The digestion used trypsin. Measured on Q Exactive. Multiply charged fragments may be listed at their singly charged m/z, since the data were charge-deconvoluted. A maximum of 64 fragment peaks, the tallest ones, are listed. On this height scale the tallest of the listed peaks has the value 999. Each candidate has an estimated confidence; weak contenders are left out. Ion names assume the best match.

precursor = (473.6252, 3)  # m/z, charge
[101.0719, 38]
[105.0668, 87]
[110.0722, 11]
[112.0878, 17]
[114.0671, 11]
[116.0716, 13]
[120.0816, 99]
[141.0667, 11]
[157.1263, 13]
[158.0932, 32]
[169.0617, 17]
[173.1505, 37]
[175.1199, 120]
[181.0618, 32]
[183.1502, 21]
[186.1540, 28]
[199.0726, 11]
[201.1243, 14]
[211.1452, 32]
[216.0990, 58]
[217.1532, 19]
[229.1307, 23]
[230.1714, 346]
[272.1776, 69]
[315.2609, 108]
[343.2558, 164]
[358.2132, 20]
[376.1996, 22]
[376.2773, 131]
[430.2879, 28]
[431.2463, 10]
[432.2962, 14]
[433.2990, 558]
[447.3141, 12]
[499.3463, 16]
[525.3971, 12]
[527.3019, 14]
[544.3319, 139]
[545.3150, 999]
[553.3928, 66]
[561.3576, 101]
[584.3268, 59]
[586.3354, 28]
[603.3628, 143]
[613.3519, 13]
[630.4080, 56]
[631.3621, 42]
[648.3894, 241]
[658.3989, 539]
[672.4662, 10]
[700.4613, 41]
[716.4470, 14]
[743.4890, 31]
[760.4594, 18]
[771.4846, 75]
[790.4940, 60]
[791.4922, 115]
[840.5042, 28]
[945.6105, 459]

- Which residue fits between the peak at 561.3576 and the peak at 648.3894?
  With a residue mass of 87.0320, serine (S) matches the gap of 87.0318.

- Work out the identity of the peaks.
  376.2773 → y1+
433.2990 → y2+
217.1532 → y2++
561.3576 → y3+
648.3894 → y4+
343.2558 → b1+
430.2879 → b2+
545.3150 → b3+
658.3989 → b4+
771.4846 → b5+
544.3319 → y3-NH3+
631.3621 → y4-NH3+
527.3019 → b3-H2O+
840.5042 → b6-H2O+
315.2609 → a1+
630.4080 → a4+
743.4890 → a5+
201.1243 → internal IS
216.0990 → internal SQ
101.0719 → imm. Q
230.1714 → cleaved tag

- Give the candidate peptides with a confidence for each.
  [+229.1629]-LSDLISQGK[+229.1629]
Confidence: 0.99
Other candidates: none

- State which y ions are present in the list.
  y1, y2, y3 and y4.

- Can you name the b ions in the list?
  b1, b2, b3, b4 and b5.

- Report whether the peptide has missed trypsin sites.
  It has none.